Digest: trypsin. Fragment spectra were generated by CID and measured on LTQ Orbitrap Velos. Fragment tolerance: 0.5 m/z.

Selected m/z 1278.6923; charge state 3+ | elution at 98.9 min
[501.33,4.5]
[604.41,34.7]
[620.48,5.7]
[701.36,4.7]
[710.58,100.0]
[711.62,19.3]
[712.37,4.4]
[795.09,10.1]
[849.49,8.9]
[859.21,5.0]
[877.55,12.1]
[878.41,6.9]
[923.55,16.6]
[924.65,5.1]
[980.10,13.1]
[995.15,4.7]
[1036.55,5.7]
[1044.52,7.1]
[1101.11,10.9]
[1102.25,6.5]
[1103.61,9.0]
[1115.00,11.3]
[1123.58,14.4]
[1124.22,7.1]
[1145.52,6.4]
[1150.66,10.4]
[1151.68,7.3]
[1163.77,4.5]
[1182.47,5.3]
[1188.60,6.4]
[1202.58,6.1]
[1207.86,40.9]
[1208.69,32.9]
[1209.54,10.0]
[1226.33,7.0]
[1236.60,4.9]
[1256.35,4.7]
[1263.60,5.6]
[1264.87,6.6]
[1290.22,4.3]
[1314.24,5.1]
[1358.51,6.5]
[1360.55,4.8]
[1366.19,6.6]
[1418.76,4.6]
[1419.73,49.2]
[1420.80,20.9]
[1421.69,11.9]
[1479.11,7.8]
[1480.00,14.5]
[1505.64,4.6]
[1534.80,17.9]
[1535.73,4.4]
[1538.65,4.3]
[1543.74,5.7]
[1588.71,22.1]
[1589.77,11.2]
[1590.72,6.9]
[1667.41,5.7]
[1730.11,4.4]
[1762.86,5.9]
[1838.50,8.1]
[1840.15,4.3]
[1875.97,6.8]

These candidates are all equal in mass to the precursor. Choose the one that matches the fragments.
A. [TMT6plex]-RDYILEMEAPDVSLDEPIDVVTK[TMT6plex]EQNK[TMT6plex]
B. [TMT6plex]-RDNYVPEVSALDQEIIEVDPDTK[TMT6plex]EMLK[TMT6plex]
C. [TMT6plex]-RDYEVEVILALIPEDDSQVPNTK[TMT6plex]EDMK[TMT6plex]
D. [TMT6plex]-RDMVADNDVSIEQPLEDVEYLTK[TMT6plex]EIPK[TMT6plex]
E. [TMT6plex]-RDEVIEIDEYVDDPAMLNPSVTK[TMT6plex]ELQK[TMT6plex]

The answer is B. For the b and y ions, the match counts are 6 for A, 30 for B, 8 for C, 3 for D and 8 for E.

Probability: 0.99
Assigned peaks: b2 (501.33); y6++ (604.41); y3 (620.48); y8++ (710.58); b12++ (795.09); a5 or y18+++ (849.49); b5 (877.55); b5 isotope (878.41); b14++ (923.55); b15++ (980.10); y13++ (995.15); b16++ (1036.55); b17++ (1101.11); b7 (1103.61); y15-H2O++ or y15-NH3++ (1115.00); y15++ (1123.58); b18++ or y26+++ (1150.66); b8 (1202.58); y6 (1207.86); y6 isotope (1208.69); b21++ (1314.24); b10 (1360.55); y20++ (1366.19); y8 (1419.73); y8 isotope (1420.80); y9 (1534.80); y9 isotope (1535.73); b12 (1588.71); b12 isotope (1589.77); y25++ (1667.41); b26++ (1730.11); y11 (1762.86); y12 (1875.97)